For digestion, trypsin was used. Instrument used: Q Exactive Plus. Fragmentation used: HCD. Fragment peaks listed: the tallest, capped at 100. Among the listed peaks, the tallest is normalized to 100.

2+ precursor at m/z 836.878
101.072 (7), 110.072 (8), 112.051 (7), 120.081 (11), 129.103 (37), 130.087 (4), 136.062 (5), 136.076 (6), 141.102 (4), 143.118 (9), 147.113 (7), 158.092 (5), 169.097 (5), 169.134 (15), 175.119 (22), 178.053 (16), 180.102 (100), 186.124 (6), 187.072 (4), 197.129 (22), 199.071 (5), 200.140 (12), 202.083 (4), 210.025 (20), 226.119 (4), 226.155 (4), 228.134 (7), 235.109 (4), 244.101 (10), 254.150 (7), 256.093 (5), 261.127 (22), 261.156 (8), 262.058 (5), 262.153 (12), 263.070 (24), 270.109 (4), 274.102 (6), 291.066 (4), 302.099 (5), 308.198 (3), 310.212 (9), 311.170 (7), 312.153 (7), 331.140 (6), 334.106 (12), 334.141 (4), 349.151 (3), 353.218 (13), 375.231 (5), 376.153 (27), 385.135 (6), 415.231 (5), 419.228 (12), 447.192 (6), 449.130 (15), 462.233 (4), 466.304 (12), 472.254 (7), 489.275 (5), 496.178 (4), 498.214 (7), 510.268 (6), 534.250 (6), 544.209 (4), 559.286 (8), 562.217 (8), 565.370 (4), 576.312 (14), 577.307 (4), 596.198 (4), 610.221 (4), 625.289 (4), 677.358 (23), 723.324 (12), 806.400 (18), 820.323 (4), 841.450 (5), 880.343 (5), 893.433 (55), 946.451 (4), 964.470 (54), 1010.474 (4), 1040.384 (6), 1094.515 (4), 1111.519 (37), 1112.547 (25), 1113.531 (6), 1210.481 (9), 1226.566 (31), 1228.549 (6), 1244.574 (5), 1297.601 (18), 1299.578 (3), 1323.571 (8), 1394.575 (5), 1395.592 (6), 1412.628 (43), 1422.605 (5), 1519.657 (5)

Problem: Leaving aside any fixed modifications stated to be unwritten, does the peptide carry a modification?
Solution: Reportable modification: yes; oxidation on M2.

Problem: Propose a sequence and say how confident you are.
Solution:
  IM[Oxidation]DADFASETSNLSR: 99%

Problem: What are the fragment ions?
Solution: 120.08 -> F immonium; 158.09 -> y(1)-NH3; 175.12 -> y(1); 187.07 -> internal-DA; 197.13 -> b(2)-CH4SO; 200.14 -> internal-NL-CO; 202.08 -> internal-SN; 228.13 -> internal-NL; 261.13 -> b(2); 262.15 -> y(2); 263.07 -> internal-M[Oxidation]D; 302.10 -> internal-DAD; 312.15 -> b(3)-CH4SO; 334.11 -> internal-M[Oxidation]DA; 334.14 -> internal-ADF; 375.23 -> y(3); 376.15 -> b(3); 447.19 -> b(4); 472.25 -> y(4)-NH3; 489.28 -> y(4); 544.21 -> b(5)-H2O; 559.29 -> y(5)-NH3; 562.22 -> b(5); 576.31 -> y(5); 677.36 -> y(6); 806.40 -> y(7); 893.43 -> y(8); 946.45 -> y(9)-H2O; 964.47 -> y(9); 1094.52 -> y(10)-NH3; 1226.57 -> y(11); 1297.60 -> y(12); 1394.58 -> b(13)-NH3; 1395.59 -> y(13)-NH3; 1412.63 -> y(13)